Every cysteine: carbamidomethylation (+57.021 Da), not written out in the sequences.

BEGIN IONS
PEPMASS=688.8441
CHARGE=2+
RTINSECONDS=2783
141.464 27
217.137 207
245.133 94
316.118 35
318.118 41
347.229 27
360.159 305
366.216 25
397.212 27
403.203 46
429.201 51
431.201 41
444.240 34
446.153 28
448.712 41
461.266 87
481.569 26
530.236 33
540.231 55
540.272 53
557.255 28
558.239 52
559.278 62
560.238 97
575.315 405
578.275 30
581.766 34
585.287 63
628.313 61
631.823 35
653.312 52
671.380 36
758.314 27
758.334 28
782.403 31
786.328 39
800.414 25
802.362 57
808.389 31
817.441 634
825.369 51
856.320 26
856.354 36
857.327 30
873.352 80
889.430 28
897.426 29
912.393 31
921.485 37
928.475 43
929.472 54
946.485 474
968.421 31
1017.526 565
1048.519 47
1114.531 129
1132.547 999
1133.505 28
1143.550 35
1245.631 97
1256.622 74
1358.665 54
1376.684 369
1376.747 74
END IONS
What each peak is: y3 +SIK at 347.229 | y5 +NN at 575.315 | y7 +EI at 817.441 | y8 +E at 946.485 | y9 +A at 1017.526 | y10 +D at 1132.547 | y11 +L at 1245.631 | b2 +ML at 245.133 | b3 +D at 360.159 | b5 +AE at 560.238 | b7 +EI at 802.362 | y4-NH3 at 444.240 | y6-NH3 at 671.380 | y7-NH3 at 800.414 | y8-H2O at 928.475 | y10-H2O at 1114.531 | a2 at 217.137 | internal LDAE at 429.201
Top hit: MLDAEEINNSIK, uncertain; MIDAEEINNSIK, uncertain
The I/L forms fit the peaks equally well.
Observed mass: 1375.674 Da

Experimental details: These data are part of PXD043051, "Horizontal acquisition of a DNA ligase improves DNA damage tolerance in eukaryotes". The origin of the sample is Adineta vaga. Recorded for this sample: material: whole animal soluble protein extract. enzyme=trypsin. The data come from timsTOF Pro.